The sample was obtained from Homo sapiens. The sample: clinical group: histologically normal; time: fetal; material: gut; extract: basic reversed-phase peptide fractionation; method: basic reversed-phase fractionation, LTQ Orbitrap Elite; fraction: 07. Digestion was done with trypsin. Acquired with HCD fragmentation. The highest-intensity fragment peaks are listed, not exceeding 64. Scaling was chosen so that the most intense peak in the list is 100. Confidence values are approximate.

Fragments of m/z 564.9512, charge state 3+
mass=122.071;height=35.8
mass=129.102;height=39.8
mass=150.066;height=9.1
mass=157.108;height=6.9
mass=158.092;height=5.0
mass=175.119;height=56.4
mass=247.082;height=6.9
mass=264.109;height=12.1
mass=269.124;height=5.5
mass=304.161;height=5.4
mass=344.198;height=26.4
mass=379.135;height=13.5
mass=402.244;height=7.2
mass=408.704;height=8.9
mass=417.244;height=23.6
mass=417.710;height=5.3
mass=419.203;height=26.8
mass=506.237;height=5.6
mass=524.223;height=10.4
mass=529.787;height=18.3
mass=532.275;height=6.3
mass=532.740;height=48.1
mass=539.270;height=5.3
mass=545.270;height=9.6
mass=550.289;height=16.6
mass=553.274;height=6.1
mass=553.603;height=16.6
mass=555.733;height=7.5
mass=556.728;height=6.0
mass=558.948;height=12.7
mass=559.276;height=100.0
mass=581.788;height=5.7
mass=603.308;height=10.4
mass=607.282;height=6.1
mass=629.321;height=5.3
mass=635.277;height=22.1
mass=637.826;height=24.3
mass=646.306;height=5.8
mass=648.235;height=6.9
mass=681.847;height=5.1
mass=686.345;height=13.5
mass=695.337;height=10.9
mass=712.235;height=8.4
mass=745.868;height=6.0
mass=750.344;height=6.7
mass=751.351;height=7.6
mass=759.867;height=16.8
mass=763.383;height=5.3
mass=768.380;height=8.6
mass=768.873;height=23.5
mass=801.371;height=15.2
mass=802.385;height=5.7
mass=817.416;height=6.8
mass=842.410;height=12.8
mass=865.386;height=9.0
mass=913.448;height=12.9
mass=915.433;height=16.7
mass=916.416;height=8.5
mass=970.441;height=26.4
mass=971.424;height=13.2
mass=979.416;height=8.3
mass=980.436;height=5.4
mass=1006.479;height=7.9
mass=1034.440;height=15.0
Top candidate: RFDSEKAGDREVQR
Chance of being right: 0.99
Next best: none close
Intensity explained: 46% | Bond coverage: 10 of 13 | Protein match: 26S proteasome regulatory subunit 6A (PSMC3, P17980) | Protein's organism: Homo sapiens | Order not fixed by the main ion series: K6-A7, G8-D9, V12-Q13
Marked peaks:
157.108 y1-H2O
158.092 y1-NH3
175.119 y1
344.198 y5^2
402.244 y3
408.704 b7-H2O^2
417.710 b7^2
419.203 b3
506.237 b4
529.787 y9^2
558.948 p-H2O^3
559.276 p-NH3^3
581.788 b10^2
607.282 a5
635.277 b5
637.826 y11^2
646.306 b11^2
695.337 y12^2
751.351 b13-NH3^2
759.867 b13^2
768.873 y13^2
842.410 y7-NH3
913.448 y8-NH3